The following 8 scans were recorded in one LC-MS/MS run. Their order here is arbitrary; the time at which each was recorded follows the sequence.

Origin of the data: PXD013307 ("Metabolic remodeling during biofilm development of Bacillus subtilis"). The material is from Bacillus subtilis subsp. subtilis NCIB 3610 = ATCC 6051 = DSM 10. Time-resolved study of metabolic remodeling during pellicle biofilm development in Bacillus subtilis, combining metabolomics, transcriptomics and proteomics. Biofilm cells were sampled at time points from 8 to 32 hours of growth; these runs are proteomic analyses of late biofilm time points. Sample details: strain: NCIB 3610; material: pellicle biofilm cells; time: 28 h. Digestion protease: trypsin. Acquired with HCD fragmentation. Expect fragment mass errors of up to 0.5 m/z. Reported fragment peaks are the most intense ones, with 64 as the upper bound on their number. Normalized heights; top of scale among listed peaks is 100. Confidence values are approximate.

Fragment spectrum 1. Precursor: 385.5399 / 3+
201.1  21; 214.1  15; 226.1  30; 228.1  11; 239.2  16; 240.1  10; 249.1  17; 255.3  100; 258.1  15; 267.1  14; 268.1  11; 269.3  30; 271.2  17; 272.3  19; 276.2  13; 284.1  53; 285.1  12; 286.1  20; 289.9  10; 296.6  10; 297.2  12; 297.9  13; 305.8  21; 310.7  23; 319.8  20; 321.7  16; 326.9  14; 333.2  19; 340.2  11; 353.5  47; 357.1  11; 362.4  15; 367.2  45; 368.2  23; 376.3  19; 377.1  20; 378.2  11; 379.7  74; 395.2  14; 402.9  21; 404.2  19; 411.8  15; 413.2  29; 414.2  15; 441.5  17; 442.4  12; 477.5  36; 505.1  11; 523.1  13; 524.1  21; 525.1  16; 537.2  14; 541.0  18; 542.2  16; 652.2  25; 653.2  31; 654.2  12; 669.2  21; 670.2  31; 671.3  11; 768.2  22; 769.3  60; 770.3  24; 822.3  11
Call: GGREHTLAWK [high]
Peak labels: 269.3 = b5^2 | 271.2 = b3 | 319.8 = b6^2 | 333.2 = y2 | 376.3 = b7^2 | 379.7 = parent-H2O^3 | 404.2 = y3 | 411.8 = b8^2 | 537.2 = b5 | 822.3 = b8
RT (min): 20.9

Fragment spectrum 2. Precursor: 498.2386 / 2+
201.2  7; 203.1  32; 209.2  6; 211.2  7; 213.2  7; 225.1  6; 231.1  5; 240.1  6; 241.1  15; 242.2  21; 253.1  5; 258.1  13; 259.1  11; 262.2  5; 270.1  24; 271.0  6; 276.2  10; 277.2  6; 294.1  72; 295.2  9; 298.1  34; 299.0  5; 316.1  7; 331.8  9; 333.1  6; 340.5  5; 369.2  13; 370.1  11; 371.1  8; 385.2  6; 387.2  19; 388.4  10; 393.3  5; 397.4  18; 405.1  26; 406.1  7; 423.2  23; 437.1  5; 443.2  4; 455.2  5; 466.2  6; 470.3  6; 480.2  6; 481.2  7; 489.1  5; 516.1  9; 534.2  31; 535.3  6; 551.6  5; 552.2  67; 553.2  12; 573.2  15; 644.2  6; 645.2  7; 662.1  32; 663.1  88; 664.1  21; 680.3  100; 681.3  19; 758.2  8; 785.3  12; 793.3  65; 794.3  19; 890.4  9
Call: DSLQEEFK [high]
Peak labels: 203.1 = b2 | 276.2 = y2-H2O | 294.1 = y2 | 298.1 = b3-H2O | 316.1 = b3 | 331.8 = y5-H2O^2 | 397.4 = y6^2 | 405.1 = y3-H2O | 423.2 = y3 | 552.2 = y4 | 553.2 = y4 iso1 | 573.2 = b5 | 680.3 = y5 | 681.3 = y5 iso1 | 793.3 = y6 | 794.3 = y6 iso1
RT (min): 28.7

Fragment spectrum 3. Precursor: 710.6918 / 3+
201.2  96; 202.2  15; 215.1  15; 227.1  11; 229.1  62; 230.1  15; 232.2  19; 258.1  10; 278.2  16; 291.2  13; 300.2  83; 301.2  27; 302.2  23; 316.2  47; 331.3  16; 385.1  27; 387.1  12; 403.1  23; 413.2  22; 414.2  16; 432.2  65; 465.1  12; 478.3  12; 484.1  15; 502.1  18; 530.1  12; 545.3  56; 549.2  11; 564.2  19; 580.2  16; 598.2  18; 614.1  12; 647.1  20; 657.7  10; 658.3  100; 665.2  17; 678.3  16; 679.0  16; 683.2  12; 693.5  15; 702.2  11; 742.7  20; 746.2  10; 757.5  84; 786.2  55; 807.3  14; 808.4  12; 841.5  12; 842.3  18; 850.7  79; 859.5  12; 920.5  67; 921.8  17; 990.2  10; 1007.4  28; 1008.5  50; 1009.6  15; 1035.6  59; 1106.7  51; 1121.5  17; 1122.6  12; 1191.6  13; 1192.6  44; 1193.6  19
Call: [-17.0265]-QYGVESQEVLNQVDRLNR [high]
Peak labels: 258.1 = b2-NH3 | 385.1 = y3-NH3 | 413.2 = b4-H2O | 502.1 = b9^2 | 564.2 = y9^2 | 614.1 = y10^2 | 647.1 = b6 | 678.3 = y11^2 | 742.7 = y12^2 | 786.2 = y13^2 | 850.7 = y14^2 | 921.8 = b16^2
RT (min): 47.0

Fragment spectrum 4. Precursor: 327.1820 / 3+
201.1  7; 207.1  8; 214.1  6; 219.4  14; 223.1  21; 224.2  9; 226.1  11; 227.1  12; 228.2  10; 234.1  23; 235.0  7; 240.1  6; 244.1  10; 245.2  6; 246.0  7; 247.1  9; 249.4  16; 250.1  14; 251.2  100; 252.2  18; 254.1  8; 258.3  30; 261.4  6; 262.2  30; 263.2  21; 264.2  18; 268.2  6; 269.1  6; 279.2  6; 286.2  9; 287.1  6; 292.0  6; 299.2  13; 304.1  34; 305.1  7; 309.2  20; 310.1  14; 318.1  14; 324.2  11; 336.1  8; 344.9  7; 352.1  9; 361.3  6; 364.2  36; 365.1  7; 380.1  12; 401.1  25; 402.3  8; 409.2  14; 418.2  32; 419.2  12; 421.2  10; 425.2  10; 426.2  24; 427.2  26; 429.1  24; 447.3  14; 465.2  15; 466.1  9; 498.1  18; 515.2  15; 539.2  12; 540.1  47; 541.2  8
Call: LHITPNER [high]
Peak labels: 223.1 = a2 | 251.2 = b2 | 258.3 = y4^2 | 304.1 = y2 | 364.2 = b3 | 401.1 = y3-NH3 | 402.3 = y3-NH3 iso1 | 418.2 = y3 | 419.2 = y3 iso1 | 465.2 = b4 | 515.2 = y4
RT (min): 21.1

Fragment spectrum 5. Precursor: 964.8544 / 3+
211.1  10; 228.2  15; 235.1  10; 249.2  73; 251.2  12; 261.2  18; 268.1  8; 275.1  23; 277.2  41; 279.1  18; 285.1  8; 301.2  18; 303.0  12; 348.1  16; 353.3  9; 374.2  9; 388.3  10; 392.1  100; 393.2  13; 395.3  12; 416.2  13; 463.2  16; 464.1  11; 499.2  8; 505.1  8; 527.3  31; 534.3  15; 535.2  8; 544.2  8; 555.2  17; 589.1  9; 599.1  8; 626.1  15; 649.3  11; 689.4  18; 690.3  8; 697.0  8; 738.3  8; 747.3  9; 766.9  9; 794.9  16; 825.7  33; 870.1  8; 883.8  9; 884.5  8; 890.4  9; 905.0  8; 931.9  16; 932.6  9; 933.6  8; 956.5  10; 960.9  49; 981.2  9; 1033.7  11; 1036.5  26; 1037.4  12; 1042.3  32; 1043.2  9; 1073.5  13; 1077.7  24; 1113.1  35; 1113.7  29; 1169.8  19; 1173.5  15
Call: YIDYLAAYGPIITGHAHPHITEAIKK [high]
Peak labels: 249.2 = a2 | 275.1 = y2 | 277.2 = b2 | 388.3 = y3 | 392.1 = b3 | 393.2 = b3 iso1 | 555.2 = b4 | 689.4 = y6 | 690.3 = y6 iso1 | 747.3 = b14-H2O^2 | 931.9 = y17^2 | 960.9 = y18^2 | 1036.5 = y9 | 1037.4 = y9 iso1 | 1042.3 = y19^2 | 1077.7 = y20^2 | 1113.1 = y21^2 | 1169.8 = y22^2 | 1173.5 = y10
RT (min): 43.9

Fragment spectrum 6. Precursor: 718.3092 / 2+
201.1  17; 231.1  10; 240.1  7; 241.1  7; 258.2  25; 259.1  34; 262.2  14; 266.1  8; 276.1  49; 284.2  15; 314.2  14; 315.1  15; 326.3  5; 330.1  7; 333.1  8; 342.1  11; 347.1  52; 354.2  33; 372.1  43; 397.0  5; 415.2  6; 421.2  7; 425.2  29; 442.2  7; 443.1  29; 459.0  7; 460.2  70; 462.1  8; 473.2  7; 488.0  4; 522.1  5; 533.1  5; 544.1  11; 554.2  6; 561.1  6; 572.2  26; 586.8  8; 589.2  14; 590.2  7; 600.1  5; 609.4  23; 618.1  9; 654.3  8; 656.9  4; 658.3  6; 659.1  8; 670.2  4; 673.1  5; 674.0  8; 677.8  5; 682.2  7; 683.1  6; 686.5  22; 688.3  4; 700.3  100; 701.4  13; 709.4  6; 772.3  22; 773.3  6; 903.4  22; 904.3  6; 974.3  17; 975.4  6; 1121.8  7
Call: AENM[+15.9949]AMYSTHHK [high]
Peak labels: 201.1 = b2 | 266.1 = y2-H2O | 284.2 = y2 | 315.1 = b3 | 421.2 = y3 | 462.1 = b4 | 522.1 = y4 | 533.1 = b5 | 609.4 = y10-H2O^2 or y5 | 709.4 = parent-H2O^2 | 772.3 = y6 | 773.3 = y6 iso1 | 903.4 = y7 | 904.3 = y7 iso1 | 974.3 = y8 | 975.4 = y8 iso1
RT (min): 16.2

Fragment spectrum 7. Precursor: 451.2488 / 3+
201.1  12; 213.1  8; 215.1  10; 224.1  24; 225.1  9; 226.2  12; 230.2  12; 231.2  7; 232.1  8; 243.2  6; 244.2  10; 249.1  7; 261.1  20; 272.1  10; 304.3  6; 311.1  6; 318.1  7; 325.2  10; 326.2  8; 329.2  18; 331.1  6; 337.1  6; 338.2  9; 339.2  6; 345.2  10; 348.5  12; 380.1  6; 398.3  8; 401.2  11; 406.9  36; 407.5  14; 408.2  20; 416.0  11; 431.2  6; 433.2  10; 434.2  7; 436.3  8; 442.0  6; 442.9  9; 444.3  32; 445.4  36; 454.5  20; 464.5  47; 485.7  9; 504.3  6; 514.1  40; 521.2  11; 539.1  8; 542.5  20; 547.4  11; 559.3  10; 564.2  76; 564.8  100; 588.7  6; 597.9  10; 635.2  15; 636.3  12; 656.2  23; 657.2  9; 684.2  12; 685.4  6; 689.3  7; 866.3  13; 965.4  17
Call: [-17.0265]-QITVDRPDVIGR [high]
Peak labels: 215.1 = y2-NH3 | 232.1 = y2 | 345.2 = y3 | 406.9 = y7^2 | 408.2 = b4-NH3 | 444.3 = y4 | 445.4 = parent-H2O^3 | 464.5 = y8^2 | 504.3 = b9^2 | 514.1 = y9^2 | 559.3 = y5 | 564.2 = y10^2 | 656.2 = y6 | 657.2 = y6 iso1
RT (min): 30.4

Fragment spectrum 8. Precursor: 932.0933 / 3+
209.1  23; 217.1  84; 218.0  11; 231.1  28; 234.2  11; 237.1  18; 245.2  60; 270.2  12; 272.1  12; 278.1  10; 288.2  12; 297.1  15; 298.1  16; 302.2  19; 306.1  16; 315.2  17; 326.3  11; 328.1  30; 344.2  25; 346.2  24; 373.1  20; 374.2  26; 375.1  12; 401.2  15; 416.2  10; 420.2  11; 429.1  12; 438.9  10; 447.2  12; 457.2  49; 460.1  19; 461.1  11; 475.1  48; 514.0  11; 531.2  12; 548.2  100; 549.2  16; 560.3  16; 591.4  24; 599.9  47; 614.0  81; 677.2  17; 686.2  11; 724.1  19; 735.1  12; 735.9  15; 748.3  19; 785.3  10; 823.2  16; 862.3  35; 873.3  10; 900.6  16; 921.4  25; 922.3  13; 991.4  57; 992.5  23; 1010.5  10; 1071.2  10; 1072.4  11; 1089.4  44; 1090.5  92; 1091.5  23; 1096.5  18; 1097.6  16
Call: KWTGEDGFPAHVPFESGEVSMMAER [high]
Peak labels: 237.1 = b4^2 | 297.1 = b2-H2O | 298.1 = b2-NH3 | 315.2 = b2 | 416.2 = b3 | 475.1 = b13^3 | 614.0 = b11^2 | 724.1 = y6 | 785.3 = b14^2 or y14^2 | 823.2 = y7 | 921.4 = b8 | 922.3 = b8 iso1 | 1072.4 = b10-NH3 | 1089.4 = b10 | 1096.5 = y10 | 1097.6 = y10 iso1
RT (min): 46.0